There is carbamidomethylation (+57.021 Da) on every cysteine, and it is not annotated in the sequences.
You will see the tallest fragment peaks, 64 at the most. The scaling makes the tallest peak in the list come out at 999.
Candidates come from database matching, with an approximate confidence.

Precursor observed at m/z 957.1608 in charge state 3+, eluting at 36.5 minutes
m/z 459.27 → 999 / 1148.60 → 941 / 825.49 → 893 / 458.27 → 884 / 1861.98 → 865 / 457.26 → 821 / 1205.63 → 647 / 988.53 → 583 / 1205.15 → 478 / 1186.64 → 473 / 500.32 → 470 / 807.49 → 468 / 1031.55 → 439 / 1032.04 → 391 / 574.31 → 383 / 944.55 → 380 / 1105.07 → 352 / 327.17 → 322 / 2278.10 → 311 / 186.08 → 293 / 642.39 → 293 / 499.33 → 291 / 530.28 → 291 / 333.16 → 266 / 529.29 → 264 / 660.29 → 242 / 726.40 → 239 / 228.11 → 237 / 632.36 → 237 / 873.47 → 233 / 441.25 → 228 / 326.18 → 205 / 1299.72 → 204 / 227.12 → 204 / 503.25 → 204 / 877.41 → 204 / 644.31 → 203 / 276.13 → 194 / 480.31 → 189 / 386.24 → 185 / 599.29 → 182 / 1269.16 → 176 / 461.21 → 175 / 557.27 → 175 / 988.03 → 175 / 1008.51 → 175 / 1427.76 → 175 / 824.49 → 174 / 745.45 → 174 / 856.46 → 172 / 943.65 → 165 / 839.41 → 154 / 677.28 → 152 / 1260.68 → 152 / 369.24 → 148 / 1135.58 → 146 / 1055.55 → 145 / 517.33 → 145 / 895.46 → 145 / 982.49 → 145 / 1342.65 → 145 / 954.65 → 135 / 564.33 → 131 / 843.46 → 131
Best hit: ANFQLSFSLPEHAQINQAQLDSGILK (prob. 0.99)
Modifications: none | Chemical formula: C128H201N35O40 | Error: -5.7 ppm | Matched intensity: 51% | Backbone bonds with an ion: 16 of 25 | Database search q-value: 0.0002 | Residues the ladder does not order: A1-N2, P10-A13, N16-Q17, S22-K26
Peak identities:
y21 2+: 1148.60
y17: 1861.98
y22 2+ M+1: 1205.63
y22 2+: 1205.15
y11: 1186.64
y5-NH3: 500.32
y19 2+: 1031.55
y19 2+ M+1: 1032.04
b5: 574.31
y9: 944.55
y20 2+: 1105.07
b2: 186.08
y5-H2O: 499.33
b3: 333.16
y6: 632.36
y8: 873.47
internal-QAQL: 441.25
y12: 1299.72
b8-H2O: 877.41
b6-NH3: 644.31
internal-FQ: 276.13
y23 2+: 1269.16
b4: 461.21
b5-NH3: 557.27
y18 2+: 988.03
b9: 1008.51
y13: 1427.76
y7: 745.45
y8-NH3: 856.46
y23-NH3 2+: 1260.68
y10-NH3: 1055.55
y5: 517.33
b8: 895.46

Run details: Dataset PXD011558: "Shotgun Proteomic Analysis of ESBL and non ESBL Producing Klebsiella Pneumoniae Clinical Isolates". The sample was sourced from Klebsiella pneumoniae subsp. pneumoniae KP5-1. Protein cleavage by trypsin. Spectrometer: TripleTOF 5600.